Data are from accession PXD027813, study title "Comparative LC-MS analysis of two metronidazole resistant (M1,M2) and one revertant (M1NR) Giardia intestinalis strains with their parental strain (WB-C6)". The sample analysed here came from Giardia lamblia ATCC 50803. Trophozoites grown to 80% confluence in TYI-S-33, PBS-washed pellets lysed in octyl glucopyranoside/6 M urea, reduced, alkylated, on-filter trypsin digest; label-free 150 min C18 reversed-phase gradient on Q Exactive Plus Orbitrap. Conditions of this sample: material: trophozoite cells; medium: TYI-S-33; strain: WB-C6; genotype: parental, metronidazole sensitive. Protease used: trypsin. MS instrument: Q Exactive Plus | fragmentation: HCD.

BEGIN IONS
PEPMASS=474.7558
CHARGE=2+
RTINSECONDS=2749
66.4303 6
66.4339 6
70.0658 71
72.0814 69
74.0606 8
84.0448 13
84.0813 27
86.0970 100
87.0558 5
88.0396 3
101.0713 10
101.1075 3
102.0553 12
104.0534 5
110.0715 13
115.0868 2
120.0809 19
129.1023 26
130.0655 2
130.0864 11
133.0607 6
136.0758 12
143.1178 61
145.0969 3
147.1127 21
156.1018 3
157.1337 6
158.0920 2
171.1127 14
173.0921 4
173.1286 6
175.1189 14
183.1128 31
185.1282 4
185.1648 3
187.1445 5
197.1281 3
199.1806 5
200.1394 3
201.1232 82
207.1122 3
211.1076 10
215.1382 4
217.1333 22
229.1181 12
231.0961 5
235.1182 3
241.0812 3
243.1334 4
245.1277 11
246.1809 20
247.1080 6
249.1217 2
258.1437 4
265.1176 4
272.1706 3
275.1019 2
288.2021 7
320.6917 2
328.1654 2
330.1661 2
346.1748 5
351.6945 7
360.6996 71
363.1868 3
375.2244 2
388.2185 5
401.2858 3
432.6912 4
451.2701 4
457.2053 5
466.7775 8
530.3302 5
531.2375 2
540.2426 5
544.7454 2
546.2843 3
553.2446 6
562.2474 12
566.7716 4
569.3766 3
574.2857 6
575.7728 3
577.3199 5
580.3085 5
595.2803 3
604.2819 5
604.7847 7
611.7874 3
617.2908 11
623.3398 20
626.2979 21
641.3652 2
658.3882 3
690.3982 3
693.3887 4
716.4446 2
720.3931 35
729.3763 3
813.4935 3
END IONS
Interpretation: EVPFTEVK, 0.90
Precursor error: +0.7 ppm; Share of listed intensity explained: 53%; Bonds covered: 5 of 7; Source protein: Branched-chain amino acid aminotransferase (GL50803_006184, E2RU99); Residues: 281-288; Organism: Giardia intestinalis; Observed mass: 947.497 Da; Stretches of unproven order: E1-V2, F4-T5
Peak annotations:
- y1, 147.1127
- y2, 246.1809
- y3, 375.2244
- y5, 623.3398
- y6, 720.3931
- y6^2, 360.6996
- b2, 229.1181
- b5, 574.2857
- y1-H2O, 129.1023
- y1-NH3, 130.0864
- y6-H2O^2, 351.6945
- b2-H2O, 211.1076
- a1, 102.0553
- a2, 201.1232
- int(VP), 197.1281
- int(PF-CO), 217.1333
- int(TE), 231.0961
- int(PF), 245.1277
- int(FT), 249.1217
- int(PFT-H2O), 328.1654
- int(TEV), 330.1661
- int(PFT), 346.1748
- imm P, 70.0658
- imm V, 72.0814
- imm T, 74.0606
- imm E-H2O, 84.0448
- imm K-NH3, 84.0813
- imm K, 101.1075
- imm F, 120.0809